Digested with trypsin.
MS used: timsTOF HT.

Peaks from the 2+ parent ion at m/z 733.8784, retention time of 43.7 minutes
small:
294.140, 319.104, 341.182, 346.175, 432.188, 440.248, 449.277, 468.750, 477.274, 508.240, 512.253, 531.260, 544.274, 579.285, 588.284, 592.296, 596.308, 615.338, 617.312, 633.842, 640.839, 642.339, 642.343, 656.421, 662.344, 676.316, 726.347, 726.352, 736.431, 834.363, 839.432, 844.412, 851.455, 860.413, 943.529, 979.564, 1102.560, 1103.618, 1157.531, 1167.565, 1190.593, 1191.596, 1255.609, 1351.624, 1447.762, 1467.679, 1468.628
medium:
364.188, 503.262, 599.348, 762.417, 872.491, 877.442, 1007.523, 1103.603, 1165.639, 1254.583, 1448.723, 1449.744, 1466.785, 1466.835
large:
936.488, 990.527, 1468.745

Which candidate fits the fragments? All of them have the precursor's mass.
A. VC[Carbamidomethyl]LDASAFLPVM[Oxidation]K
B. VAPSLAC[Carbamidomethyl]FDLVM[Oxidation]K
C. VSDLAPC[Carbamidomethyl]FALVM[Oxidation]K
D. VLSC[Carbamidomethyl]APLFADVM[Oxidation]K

Select D (VLSC[Carbamidomethyl]APLFADVM[Oxidation]K). In terms of matched b and y ions, the counts are 0 for A, 0 for B, 0 for C and 10 for D.

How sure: 99%
Peaks accounted for: 508.240 [y4]; 579.285 [y5]; 726.347 [y6]; 839.432 [y7]; 936.488 [y8]; 468.750 [y8²⁺]; 1007.523 [y9]; 1167.565 [y10]; 1254.583 [y11]; 531.260 [b5]; 872.491 [y8-CH4SO]; 943.529 [y9-CH4SO]; 1190.593 [y11-CH4SO]; 503.262 [a5]; 319.104 [int(SC[Carbamidomethyl]A)]; 432.188 [int(LSC[Carbamidomethyl]A)]; 544.274 [int(PLFAD)]; 1191.596 [y11-CH4SO 13C]
Likely interfering peptide: ISYILDYPQNIK (2+), giving 364.188 [b3]; 477.274 [b4]; 599.348 [y5]; 762.417 [y6]; 877.442 [y7]; 990.527 [y8]; 1103.603 [y9]